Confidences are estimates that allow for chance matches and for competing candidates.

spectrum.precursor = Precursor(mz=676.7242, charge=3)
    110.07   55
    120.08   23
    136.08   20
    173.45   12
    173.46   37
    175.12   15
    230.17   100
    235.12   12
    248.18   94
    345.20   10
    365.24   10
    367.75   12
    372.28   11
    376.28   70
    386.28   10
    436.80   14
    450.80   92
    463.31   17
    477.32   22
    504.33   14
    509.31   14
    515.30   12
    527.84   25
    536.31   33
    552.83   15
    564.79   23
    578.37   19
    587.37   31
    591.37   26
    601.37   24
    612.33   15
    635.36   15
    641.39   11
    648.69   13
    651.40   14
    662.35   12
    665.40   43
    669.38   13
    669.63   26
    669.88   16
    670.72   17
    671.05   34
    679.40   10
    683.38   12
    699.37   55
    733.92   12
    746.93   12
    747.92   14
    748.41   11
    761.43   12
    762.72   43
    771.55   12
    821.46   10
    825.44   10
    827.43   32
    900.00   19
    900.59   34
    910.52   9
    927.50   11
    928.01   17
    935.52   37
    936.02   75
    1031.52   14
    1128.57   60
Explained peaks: 120.08 immonium F | 136.08 immonium Y | 230.17 cleaved tag | 376.28 y1 | 386.28 b3++ | 450.80 b4++ | 527.84 b6++ | 536.31 y2 | 564.79 y7++ | 601.37 b7++ | 665.40 b8++ | 670.72 precursor-H2O+++ | 671.05 precursor-NH3+++ | 699.37 y3 | 746.93 b9++ | 771.55 b3 | 827.43 y4 | 900.59 b4 | 1031.52 y6 | 1128.57 y7
Sequences that fit:
1. [TMT6plex]-AK[TMT6plex]LEPGFQYC[Carbamidomethyl]K[TMT6plex] - 99%
Modifications: a TMT 6/10/11-plex tag on the N-terminus, a TMT 6/10/11-plex tag on K2, carbamidomethylation on C10 and a TMT 6/10/11-plex tag on K11; Chemical formula: C85[13C]12H153N18[15N]3O23S; Mass error: +1.2 ppm; Intensity explained: 45%; Protein: Tetratricopeptide repeat protein 21B (TTC21B, Q7Z4L5); Position in protein: 1019-1029; Observed mass: 2027.151 Da

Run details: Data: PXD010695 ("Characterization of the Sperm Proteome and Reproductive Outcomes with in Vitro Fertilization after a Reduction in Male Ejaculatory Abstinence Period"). The sample was taken from Homo sapiens. Experimental condition: material: sperm from semen; clinical group: normal. The digesting enzyme was trypsin. The instrument in this experiment was Orbitrap Fusion; ions were fragmented by HCD.